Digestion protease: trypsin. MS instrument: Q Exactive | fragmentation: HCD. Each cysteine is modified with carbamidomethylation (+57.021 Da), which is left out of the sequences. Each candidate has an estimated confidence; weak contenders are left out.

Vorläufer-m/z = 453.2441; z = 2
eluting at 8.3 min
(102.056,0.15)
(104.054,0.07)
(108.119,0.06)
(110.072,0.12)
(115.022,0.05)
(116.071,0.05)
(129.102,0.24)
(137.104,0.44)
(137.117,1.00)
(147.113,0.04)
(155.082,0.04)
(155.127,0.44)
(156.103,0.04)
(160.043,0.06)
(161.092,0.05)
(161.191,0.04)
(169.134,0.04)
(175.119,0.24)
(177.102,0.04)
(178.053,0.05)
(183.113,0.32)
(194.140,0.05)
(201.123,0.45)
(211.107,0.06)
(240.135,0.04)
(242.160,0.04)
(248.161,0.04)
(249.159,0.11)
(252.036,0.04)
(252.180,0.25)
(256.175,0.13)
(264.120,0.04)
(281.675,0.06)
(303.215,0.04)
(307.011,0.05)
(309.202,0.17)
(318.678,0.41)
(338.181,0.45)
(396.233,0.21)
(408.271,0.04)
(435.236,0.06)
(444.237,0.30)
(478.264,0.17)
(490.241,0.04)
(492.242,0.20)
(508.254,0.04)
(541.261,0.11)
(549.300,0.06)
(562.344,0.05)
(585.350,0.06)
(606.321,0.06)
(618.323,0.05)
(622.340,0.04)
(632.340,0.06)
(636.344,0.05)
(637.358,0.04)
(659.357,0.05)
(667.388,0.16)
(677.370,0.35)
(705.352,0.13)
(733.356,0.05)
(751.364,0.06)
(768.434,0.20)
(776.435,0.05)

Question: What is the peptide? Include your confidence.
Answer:
  EVDR(+10.01)PGSK(+8.01) (99%)

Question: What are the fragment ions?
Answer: 102.056: a1, 137.117: y1-H2O, 155.127: y1, 201.123: a2, 211.107: b2-H2O, 242.160: y2, 281.675: y5^2+, 396.233: y4, 444.237: prec-H2O^2+, 478.264: internal VDR(+10.01)P, 492.242: b4-H2O, 562.344: y5, 659.357: y6-H2O, 677.370: y6, 733.356: b7-H2O, 751.364: b7, 776.435: y7

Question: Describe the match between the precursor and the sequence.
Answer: The deviation from the calculated m/z of 453.2439 is +0.4 ppm.

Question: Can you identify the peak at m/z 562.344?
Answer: Peak m/z 562.344 -> y5: the last 5 residues (RPGSK), charge 1+.